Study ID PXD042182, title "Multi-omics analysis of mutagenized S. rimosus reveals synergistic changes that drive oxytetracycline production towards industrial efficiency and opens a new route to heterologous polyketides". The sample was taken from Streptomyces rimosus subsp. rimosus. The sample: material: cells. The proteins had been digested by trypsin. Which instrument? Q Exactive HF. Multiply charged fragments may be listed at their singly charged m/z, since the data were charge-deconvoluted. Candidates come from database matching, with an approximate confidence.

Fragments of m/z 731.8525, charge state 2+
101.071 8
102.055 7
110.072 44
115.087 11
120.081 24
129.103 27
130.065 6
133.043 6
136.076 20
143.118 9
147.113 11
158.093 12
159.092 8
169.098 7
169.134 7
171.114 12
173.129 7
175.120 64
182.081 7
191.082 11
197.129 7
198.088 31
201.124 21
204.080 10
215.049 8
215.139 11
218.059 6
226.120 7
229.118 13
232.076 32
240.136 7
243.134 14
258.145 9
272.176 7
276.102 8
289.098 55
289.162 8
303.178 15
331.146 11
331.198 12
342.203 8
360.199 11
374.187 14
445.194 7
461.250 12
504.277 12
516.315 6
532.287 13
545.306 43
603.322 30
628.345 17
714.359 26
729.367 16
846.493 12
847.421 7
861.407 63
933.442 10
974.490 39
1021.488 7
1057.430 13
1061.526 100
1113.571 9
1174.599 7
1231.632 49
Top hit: AC[Carbamidomethyl]GLSLEEAATANR
Match probability: 99%
Elemental formula: C58H99N19O23S
Calculated monoisotopic mass: 1461.6882 Da
Precursor mass error: +1.5 ppm
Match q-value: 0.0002
From protein: DNA-binding transcriptional repressor FabR (SRIMR7_00820, A0ABY3YSX0)
Precursor neutral mass: 1461.690 Da
Residues the ladder does not order: A1-C2
Interpreted peaks:
101.071 8 ?
102.055 7 imm E
110.072 44 ?
115.087 11 ?
120.081 24 ?
129.103 27 ?
130.065 6 ?
133.043 6 imm C(cam)
136.076 20 ?
143.118 9 internal GL-CO
147.113 11 ?
158.093 12 y1-NH3
159.092 8 ?
169.098 7 ?
169.134 7 ?
171.114 12 internal GL
173.129 7 internal LS-CO
175.120 64 y1
182.081 7 ?
191.082 11 ?
197.129 7 ?
198.088 31 ?
201.124 21 internal LS
204.080 10 a2
215.049 8 ?
215.139 11 internal LE-CO
218.059 6 internal C[Carbamidomethyl]G
226.120 7 ?
229.118 13 ?
232.076 32 b2
240.136 7 internal GLS-H2O
243.134 14 internal LE
258.145 9 internal GLS
272.176 7 ?
276.102 8 ?
289.098 55 b3
289.162 8 y2
303.178 15 ?
331.146 11 internal C[Carbamidomethyl]GL
331.198 12 ?
342.203 8 ?
360.199 11 y3
374.187 14 ?
445.194 7 ?
461.250 12 y4
504.277 12 ?
516.315 6 ?
532.287 13 y5
545.306 43 ?
603.322 30 y6
628.345 17 ?
714.359 26 y7-H2O
729.367 16 ?
846.493 12 ?
847.421 7 ?
861.407 63 y8
933.442 10 ?
974.490 39 y9
1021.488 7 ?
1057.430 13 ?
1061.526 100 y10
1113.571 9 ?
1174.599 7 y11
1231.632 49 y12